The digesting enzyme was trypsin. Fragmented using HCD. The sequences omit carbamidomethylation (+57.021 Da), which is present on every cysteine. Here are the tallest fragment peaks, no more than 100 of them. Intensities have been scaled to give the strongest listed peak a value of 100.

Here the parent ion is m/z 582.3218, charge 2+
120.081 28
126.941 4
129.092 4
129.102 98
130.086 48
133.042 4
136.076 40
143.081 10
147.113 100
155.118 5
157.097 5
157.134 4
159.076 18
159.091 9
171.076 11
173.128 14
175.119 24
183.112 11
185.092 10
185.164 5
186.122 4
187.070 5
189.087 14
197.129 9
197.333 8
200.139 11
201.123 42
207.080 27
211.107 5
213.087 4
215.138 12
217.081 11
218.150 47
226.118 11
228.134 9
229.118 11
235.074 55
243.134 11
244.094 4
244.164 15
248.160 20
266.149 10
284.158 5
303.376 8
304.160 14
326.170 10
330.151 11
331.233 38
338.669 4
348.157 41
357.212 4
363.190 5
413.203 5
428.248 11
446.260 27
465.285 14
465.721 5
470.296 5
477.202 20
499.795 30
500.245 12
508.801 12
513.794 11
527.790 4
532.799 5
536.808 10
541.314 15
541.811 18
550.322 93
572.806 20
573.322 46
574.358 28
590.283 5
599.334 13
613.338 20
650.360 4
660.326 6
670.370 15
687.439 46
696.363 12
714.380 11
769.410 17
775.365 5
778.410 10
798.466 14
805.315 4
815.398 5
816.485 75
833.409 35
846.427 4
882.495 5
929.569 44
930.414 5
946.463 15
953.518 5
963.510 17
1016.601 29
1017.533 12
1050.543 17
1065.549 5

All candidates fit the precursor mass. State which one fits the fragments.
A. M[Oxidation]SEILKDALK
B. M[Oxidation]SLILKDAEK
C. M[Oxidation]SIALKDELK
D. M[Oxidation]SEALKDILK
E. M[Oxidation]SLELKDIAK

E, sequence M[Oxidation]SLELKDIAK.

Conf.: confident, 99%
Annotation:
147.113,y1
129.102,y1-H2O
550.322,precursor-CH4SO^2
816.485,y7
235.074,b2
130.086,y1-NH3
218.150,y2
573.322,precursor-H2O^2
687.439,y6
929.569,y8
201.123,y2-NH3
348.157,b3
331.233,y3
833.409,b7
499.795,y9-H2O^2
1016.601,y9
574.358,y5
446.260,y4
207.080,a2
477.202,b4
769.410,b7-CH4SO
465.285,y8^2
798.466,y7-H2O
215.138,int. LE-CO
508.801,y9^2
1017.533,b9
330.151,b3-H2O
229.118,int. DI
428.248,y4-H2O
171.076,b2-CH4SO
200.139,y2-H2O
243.134,int. LE
815.398,b7-H2O
590.283,b5
413.203,b4-CH4SO
470.296,int. LKDI
882.495,b8-CH4SO
357.212,int. LKD